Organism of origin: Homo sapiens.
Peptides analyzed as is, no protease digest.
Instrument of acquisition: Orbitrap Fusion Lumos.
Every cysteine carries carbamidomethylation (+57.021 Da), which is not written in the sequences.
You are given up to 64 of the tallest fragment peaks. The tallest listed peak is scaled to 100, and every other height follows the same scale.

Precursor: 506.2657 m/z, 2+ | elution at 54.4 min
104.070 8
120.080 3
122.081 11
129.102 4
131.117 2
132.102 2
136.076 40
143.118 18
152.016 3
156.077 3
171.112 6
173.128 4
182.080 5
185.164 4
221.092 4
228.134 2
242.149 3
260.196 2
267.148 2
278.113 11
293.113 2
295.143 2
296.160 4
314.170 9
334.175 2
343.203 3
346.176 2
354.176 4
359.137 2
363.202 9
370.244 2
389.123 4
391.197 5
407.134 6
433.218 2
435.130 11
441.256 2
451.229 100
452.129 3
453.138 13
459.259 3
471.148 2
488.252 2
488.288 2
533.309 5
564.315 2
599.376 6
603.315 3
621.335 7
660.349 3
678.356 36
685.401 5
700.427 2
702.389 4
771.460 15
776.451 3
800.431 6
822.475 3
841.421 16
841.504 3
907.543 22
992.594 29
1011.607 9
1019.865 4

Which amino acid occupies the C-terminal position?
Histidine, i.e. H.

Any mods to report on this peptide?
Modifications to report: none.

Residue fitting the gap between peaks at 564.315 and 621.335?
gap=57.020; residue=glycine (G); residue mass=57.021

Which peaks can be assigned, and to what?
Y immonium at 136.076 | a2 at 143.118 | y1 at 156.077 | b2 at 171.112 | YG internal at 221.092 | GGL internal at 228.134 | YGG internal at 278.113 | PPT internal at 296.160 | b3 at 334.175 | y3 at 354.176 | a4 at 363.202 | b4 at 391.197 | y4-H2O at 433.218 | y4 at 451.229 | y5 at 564.315 | y6 at 621.335 | y7-H2O at 660.349 | y7 at 678.356 | y8 at 841.421

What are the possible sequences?
GLYGGLPPTH, almost certain

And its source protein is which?
Nuclear inhibitor of protein phosphatase 1 (PPP1R8, Q12972), residues 262 to 271.

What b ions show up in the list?
b2, b3 and b4.

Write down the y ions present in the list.
y1, y3, y4, y5, y6, y7 and y8.